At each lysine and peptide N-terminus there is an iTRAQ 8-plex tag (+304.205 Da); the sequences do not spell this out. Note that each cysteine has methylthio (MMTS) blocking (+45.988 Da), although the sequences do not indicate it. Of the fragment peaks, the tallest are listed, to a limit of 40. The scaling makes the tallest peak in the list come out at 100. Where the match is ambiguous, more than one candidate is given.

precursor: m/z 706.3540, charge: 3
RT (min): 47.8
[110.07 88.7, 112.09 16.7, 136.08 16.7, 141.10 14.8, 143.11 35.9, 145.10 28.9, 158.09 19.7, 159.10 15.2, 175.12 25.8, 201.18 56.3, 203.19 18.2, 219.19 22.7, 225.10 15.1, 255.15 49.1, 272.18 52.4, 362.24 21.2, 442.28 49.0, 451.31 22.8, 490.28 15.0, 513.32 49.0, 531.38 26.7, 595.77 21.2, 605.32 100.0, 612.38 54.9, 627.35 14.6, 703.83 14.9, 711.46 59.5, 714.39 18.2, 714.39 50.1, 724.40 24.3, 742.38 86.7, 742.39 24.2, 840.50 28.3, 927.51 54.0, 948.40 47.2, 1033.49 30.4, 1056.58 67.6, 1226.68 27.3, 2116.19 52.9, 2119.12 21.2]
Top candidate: GQDHCGIESEVVAGIPR
Probability: 0.99
Theoretical neutral mass: 2116.0348 Da | Protein match: Cathepsin B (CTSB, P07858) | Location: 315-331 | Organism: Homo sapiens | Measured neutral mass: 2116.040 Da
Assignments:
* 175.12 = y1
* 272.18 = y2
* 442.28 = y4
* 513.32 = y5
* 612.38 = y6
* 711.46 = y7
* 840.50 = y8
* 1056.58 = y10
* 1226.68 = y12
* 362.24 = b1
* 490.28 = b2
* 605.32 = b3
* 742.38 = b4
* 948.40 = b6
* 595.77 = b8++
* 714.39 = a4
* 110.07 = imm(H)

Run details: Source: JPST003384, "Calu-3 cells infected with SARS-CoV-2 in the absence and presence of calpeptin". This one is from Homo sapiens. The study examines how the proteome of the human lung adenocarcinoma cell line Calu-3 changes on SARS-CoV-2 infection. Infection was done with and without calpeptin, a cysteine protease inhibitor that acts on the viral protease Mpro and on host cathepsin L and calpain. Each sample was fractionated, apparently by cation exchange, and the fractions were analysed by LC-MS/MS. Cell lysate proteins digested and fractionated (apparently cation exchange, CEX fractions); 85 min LC gradient on a TripleTOF 5600. Experimental condition: strain: Calu-3; material: cells. Digestion protease: trypsin. The spectra were recorded on TripleTOF 5600.